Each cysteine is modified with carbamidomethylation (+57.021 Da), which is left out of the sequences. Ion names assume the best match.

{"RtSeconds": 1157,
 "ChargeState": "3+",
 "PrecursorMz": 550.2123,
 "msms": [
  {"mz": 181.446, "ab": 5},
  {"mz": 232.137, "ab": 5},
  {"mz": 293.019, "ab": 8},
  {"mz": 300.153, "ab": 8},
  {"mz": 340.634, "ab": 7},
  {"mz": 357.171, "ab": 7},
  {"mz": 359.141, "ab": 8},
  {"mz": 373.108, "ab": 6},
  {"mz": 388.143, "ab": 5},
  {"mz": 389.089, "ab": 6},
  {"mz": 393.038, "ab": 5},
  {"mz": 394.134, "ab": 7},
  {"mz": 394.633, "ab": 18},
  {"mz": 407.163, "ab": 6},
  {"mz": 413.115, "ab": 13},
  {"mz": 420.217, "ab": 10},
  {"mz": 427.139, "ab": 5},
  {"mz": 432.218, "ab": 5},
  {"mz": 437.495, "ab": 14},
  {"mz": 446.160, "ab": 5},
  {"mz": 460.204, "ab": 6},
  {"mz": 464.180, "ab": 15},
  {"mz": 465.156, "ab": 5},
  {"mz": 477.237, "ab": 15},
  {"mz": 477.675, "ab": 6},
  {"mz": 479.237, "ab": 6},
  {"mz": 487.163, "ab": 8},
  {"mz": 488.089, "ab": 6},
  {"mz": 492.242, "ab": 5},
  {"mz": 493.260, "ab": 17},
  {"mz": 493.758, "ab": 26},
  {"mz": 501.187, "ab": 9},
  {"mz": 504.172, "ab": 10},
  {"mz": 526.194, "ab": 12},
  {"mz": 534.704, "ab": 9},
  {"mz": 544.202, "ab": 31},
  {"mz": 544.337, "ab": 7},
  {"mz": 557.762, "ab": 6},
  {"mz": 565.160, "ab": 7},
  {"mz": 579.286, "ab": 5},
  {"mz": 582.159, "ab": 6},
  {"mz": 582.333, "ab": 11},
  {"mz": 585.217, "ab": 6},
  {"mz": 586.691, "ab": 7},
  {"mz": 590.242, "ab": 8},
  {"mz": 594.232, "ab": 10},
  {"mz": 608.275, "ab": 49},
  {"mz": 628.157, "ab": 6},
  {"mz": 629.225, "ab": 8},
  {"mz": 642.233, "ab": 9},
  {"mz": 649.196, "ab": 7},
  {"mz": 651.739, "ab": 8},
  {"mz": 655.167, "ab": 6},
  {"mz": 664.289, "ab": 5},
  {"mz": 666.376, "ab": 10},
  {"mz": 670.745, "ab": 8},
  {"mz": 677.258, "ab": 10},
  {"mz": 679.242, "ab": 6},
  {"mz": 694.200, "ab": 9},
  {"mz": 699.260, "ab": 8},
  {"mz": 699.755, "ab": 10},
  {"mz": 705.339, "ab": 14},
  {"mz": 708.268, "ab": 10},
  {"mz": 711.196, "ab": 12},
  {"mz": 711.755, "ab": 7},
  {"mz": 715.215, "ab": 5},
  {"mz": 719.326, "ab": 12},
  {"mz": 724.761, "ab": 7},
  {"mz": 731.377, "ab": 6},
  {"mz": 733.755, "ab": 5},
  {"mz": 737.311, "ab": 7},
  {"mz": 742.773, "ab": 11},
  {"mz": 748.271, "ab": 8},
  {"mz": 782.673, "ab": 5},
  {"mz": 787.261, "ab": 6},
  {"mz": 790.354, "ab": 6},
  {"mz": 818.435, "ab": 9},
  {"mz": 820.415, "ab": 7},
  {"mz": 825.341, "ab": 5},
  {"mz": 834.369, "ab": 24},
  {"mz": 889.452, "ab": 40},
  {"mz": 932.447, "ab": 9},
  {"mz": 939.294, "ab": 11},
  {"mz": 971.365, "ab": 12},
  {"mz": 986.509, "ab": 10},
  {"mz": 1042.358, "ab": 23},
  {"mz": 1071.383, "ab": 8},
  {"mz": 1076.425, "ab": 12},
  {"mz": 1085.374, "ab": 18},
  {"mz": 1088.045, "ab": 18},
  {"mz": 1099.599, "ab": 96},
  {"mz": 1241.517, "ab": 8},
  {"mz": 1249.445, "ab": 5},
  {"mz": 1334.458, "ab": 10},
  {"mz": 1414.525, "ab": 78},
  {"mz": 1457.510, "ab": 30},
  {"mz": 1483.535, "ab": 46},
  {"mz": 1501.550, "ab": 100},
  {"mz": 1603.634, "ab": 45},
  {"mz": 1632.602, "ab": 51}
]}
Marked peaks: 232.137 (y2); 420.217 (y4); 460.204 (y5-NH3); 477.237 (y5); 501.187 (y15+++); 544.202 (precursor-H2O+++); 557.762 (y12-H2O++); 608.275 (y6); 642.233 (y13-NH3++); 699.260 (y14-NH3++); 737.311 (y7); 742.773 (y15-NH3++); 834.369 (y8); 1414.525 (y14); 1483.535 (y15-H2O); 1501.550 (y15)
Peptide candidates:
1. FSNDVAGAPEMGSTGR + an iron(III) ion in place of three protons (+52.911 Da) (site open) (confidence 0.90)

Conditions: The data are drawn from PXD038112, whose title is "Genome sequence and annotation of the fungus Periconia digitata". Source organism: Periconia digitata. Sample details: strain: Y3 (CNCM I-4278); material: mycelium. Digestion was done with trypsin. Spectra from timsTOF Pro.